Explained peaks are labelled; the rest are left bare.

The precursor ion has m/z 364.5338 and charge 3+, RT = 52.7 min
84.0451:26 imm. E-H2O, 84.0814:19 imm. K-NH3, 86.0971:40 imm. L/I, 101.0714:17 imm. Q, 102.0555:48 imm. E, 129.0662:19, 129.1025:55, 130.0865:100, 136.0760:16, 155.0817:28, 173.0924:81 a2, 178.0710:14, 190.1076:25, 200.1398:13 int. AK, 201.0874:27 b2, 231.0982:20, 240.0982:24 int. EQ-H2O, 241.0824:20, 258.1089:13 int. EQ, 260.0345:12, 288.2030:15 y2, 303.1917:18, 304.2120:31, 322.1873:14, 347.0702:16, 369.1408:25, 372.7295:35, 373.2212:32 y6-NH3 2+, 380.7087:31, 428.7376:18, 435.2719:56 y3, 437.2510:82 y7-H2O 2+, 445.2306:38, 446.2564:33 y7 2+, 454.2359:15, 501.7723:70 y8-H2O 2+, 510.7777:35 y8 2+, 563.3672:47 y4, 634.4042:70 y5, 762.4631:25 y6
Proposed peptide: AEEQAKFRL - 99%
Precursor mass error: +2.3 ppm
Cleavages seen: 7 of 8
Taxon: Homo sapiens
Precursor neutral mass: 1090.580 Da
Order taken from the database: R8-L9

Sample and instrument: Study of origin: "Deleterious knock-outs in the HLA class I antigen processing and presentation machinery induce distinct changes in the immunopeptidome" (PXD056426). In terms of species, the sample is from Homo sapiens. Sample details: strain: HAP1; material: cultured cells; extract: HLA class I immunopeptides (W6/32 immunoprecipitation). Take into account that no protease digestion was applied to these peptides. Spectra from Q Exactive HF, fragmentation method HCD.